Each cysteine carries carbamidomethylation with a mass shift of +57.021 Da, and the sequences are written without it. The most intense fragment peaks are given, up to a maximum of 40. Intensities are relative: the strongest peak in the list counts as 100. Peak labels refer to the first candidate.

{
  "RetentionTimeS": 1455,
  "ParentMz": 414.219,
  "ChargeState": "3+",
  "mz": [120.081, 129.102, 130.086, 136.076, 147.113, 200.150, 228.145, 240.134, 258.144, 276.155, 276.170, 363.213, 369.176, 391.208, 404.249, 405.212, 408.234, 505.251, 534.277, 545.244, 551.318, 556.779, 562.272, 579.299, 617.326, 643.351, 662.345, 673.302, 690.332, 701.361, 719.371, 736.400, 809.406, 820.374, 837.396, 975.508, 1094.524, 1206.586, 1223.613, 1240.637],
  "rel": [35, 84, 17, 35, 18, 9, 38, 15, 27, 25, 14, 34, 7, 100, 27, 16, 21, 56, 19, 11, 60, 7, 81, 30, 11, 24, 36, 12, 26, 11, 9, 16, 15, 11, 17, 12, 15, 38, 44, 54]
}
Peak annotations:
y_1 147.113
y_2 276.155
y_3 404.249
y_4 551.318
y_6 736.400
b_2 228.145
b_3 391.208
b_4 505.251
b_5 562.272
b_6 690.332
b_7 837.396
y_1-H2O 129.102
y_1-NH3 130.086
y_2-H2O 258.144
y_5-NH3 662.345
y_6-NH3 719.371
b_5-NH3 545.244
b_6-NH3 673.302
b_7-NH3 820.374
a_2 200.150
a_3 363.213
a_5 534.277
a_7 809.406
prec 1240.637
int(FK) 276.170
int(FKE) 405.212
imm. F 120.081
imm. Y 136.076
Likeliest peptide: RAYNGQFKEK, secure, 99%
Modified residues: none
Formula: C55H85N17O16
Intensity explained: 79%
Protein match: Phospholipid-transporting ATPase IK (ATP8B3, O60423)
Residues: 114-123
Organism: Homo sapiens
Neutral mass: 1239.635 Da
Residues the ladder does not order: R1-A2

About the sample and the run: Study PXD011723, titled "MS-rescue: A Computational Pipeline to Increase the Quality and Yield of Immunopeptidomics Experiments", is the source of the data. The origin of the sample is Homo sapiens. Immunopeptidomics of the Jurkat T-cell leukemia line, in which HLA class I peptides were isolated after cell lysis with different detergents at concentrations above or below their critical micelle concentration. The data serve to test a computational pipeline that refines peptide-spectrum assignment using the HLA allele binding specificities of the cell line. The analysis was done without digesting the sample with a protease. Spectrometer: Orbitrap Fusion Lumos.